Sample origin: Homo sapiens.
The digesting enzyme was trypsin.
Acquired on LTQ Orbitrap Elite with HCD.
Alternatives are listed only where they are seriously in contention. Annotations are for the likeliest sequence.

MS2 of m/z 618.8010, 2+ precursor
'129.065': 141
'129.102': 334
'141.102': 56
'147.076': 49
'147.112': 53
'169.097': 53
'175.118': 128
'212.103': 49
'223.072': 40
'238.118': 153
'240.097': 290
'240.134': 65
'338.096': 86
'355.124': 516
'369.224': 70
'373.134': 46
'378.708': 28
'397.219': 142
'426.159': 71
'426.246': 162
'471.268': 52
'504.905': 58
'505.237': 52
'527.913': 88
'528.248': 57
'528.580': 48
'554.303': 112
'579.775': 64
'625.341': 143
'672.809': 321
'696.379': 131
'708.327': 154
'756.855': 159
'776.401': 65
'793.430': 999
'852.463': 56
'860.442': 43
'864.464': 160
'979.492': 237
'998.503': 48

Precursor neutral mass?
A neutral mass of 1235.587 Da follows from (m/z − 1.00728) × 2.

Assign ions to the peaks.
y1 +R = 175.118 | y3 +PP = 369.224 | y4 +G = 426.246 | y5 +Q = 554.303 | y6 +A = 625.341 | y7 +A = 696.379 | y8 +P = 793.430 | y8^2+ = 397.219 | y9 +A = 864.464 | y10 +D = 979.492 | b3 +EQD = 373.134 | y8-NH3 = 776.401 | b2-H2O = 240.097 | b3-H2O = 355.124 | b4-H2O = 426.159 | internal-AP-CO = 141.102 | internal-AP = 169.097 | internal-APA = 240.134

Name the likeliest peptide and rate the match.
EQDAPAAQGPPR
ID confidence: almost certain

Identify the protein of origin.
Zinc finger protein 516 (ZNF516, Q92618), residues 467 to 478.

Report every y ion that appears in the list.
y1, y3, y4, y5, y6, y7, y8, y9 and y10.

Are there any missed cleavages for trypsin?
No, none.

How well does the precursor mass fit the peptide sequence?
That is an error of -1.6 ppm, since the calculated m/z is 618.8020.